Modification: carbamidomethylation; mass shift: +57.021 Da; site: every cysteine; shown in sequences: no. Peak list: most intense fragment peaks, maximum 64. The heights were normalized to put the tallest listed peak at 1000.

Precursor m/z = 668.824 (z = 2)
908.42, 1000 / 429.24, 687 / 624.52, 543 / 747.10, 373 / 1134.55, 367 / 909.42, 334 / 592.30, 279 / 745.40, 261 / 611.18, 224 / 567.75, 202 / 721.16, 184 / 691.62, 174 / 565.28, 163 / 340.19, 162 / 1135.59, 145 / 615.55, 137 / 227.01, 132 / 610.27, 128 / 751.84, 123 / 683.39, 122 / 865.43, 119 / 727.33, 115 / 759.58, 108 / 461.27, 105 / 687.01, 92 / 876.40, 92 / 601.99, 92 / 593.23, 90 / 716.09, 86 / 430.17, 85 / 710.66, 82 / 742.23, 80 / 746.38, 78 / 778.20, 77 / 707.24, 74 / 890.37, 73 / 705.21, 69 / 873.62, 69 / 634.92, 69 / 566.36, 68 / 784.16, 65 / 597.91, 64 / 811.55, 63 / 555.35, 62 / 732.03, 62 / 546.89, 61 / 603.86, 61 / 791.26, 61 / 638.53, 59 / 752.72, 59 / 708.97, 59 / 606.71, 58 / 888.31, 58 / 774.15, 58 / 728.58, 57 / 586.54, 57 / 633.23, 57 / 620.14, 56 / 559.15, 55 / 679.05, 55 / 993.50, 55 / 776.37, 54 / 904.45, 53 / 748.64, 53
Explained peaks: 429.24 y4, 592.30 y5 +Y, 865.43 y7 +SW, 993.50 y8 +K, 745.40 b6, 908.42 b7 +Y, 1134.55 b9 +PE, 567.75 b9++, 624.52 b10++ +L, 727.33 b6-H2O, 890.37 b7-H2O, 430.17 y4 13C, 593.23 y5 13C, 746.38 b6 13C, 909.42 b7 13C, 1135.59 b9 13C
Assignment: DDLKSWYPELA
Match confidence: very high
Runners-up: n/a
Modifications: none
Monoisotopic mass: 1335.6347 Da
Intensity explained: 50%
Bonds covered: 6 of 10
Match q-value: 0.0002
Species: Schizosaccharomyces pombe
Precursor neutral mass: 1335.633 Da
Order not shown by the fragments: D1-L3, S5-W6, P8-E9

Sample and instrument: The sample is from Schizosaccharomyces pombe OY26. Proteolytic enzyme: Asp-N. The spectra come from LTQ Orbitrap Elite, and fragmentation was by CID. MS2 resolution: low (0.5 m/z tolerance).